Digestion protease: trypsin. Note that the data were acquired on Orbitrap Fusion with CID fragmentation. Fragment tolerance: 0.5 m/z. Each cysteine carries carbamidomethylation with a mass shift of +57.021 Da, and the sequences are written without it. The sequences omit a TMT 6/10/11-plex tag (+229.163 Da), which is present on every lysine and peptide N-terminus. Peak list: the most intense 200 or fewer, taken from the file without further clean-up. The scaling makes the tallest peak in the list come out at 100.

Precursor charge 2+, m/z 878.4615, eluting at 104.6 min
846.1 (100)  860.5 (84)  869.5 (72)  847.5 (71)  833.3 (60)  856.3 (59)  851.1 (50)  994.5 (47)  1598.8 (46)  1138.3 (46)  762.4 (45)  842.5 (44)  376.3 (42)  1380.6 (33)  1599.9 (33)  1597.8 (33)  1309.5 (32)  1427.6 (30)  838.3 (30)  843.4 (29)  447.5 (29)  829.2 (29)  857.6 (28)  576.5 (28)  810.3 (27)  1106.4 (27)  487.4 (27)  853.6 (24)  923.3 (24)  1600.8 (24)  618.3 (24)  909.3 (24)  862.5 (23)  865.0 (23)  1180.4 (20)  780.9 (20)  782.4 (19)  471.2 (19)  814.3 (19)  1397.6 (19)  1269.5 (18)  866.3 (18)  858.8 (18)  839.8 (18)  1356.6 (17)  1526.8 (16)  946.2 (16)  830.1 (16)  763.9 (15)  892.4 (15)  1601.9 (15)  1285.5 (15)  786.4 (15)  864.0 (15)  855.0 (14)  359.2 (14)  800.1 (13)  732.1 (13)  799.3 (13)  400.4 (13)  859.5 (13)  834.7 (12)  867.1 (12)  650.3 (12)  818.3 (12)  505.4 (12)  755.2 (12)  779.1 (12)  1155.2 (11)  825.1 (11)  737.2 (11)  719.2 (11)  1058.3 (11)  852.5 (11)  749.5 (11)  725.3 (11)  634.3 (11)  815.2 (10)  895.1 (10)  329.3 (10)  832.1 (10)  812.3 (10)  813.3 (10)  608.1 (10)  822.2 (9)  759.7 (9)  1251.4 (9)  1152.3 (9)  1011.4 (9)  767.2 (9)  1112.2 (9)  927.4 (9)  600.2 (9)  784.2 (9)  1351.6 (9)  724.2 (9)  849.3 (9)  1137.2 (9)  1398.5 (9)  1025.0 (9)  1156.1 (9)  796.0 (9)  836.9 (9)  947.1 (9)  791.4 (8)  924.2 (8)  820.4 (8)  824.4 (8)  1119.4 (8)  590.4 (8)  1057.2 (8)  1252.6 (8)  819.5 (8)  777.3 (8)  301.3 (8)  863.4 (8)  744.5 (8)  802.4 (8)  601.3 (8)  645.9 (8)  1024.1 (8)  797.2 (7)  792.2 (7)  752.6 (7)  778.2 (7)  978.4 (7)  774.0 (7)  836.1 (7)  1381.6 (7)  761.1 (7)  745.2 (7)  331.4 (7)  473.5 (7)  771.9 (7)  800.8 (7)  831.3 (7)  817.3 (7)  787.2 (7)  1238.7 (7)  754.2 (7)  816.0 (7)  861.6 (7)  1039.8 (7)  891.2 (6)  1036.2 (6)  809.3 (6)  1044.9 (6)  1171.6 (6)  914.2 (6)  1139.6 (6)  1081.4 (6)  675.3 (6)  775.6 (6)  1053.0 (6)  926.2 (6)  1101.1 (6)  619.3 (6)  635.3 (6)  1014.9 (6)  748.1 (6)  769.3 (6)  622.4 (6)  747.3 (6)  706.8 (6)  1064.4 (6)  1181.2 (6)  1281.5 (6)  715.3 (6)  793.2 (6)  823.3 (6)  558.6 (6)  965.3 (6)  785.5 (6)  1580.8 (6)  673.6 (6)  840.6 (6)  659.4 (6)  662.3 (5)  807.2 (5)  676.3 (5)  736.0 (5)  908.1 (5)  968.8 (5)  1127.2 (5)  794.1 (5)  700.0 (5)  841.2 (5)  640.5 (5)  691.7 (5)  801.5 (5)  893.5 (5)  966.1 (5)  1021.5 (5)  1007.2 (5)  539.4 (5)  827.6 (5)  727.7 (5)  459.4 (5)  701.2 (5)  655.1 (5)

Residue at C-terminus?
K = lysine.

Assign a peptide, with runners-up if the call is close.
EQYCLAWEAK (prob. 99%)

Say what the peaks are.
b1	359.2
y1	376.3
y2	447.5
a2	459.4
b2	487.4
y3	576.5
a3	622.4
b3	650.3
y4-H2O	744.5
y4	762.4
a4	782.4
b4	810.3
y5	833.3
prec-H2O 2+	869.5
b6	994.5
y7	1106.4
y8	1269.5
b8	1309.5
b9	1380.6
b9 13C	1381.6
y9	1397.6
y9 13C	1398.5

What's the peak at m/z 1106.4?
The signal at m/z 1106.4 corresponds to y7, namely the last 7 residues (CLAWEAK), charge 1+.